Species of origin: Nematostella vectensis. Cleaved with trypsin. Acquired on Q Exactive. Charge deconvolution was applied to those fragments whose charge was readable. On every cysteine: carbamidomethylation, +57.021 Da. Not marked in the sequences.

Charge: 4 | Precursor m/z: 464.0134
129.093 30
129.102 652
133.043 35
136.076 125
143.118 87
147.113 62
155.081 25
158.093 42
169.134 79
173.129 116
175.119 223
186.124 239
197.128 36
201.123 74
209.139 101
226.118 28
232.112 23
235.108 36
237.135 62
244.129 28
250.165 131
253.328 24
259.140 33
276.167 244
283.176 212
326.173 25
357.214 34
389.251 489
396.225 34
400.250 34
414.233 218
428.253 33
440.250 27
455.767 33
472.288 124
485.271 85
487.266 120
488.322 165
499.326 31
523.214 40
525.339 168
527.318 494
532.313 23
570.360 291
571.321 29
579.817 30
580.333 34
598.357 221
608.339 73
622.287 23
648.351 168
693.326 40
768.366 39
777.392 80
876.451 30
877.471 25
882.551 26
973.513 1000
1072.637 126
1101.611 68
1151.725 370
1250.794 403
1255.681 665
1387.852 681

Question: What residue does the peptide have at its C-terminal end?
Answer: Arginine, R.

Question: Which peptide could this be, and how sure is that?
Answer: GLKDIAPGKPVECVITR
Confidence in the match: very strong
Alternative assignments: n/a

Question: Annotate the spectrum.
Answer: 973.513 (y8); 1255.681 (y11); 527.318 (b5); 389.251 (y3); 570.360 (a6); 276.167 (y2); 186.124 (y3-H2O²⁺); 175.119 (y1); 598.357 (b6); 414.233 (b4); 283.176 (int PGK); 648.351 (y5); 488.322 (y4); 487.266 (y8²⁺); 143.118 (a2); 777.392 (y6); 169.134 (int PV-CO); 608.339 (int PGKPVE); 1101.611 (y9); 158.093 (y1-NH3); 197.128 (int PV); 133.043 (C(cam) immonium); 357.214 (int LKD); 396.225 (b4-H2O); 259.140 (y2-NH3); 428.253 (int KDIA); 499.326 (a5); 579.817 (y10²⁺); 226.118 (int APG); 244.129 (int KD); 155.081 (int PG); 326.173 (int PVE)

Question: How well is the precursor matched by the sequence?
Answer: We calculate m/z 464.0133, so the error is +0.2 ppm.